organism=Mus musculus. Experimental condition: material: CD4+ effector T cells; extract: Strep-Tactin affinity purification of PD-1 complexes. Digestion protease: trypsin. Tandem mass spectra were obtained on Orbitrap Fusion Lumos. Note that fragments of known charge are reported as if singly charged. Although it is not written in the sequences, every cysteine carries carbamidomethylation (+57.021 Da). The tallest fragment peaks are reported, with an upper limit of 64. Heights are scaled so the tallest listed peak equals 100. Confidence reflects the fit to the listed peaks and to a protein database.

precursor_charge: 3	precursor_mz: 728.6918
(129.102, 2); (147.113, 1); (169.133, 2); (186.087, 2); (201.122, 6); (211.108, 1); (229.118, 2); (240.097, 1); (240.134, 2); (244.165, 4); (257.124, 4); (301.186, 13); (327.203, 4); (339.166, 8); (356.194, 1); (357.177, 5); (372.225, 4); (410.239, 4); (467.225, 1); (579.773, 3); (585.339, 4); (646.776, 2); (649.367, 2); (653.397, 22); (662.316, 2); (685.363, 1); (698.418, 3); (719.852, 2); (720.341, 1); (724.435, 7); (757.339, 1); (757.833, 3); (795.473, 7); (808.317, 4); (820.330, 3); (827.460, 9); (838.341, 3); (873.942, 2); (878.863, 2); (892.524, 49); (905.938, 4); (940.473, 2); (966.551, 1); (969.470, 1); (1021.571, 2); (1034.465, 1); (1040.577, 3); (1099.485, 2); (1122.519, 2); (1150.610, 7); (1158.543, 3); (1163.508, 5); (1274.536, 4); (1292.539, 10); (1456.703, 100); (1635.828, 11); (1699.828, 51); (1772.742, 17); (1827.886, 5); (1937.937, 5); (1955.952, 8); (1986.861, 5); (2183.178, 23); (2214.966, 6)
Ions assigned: no assignments
Match: no confident match
Observed mass: 2183.054 Da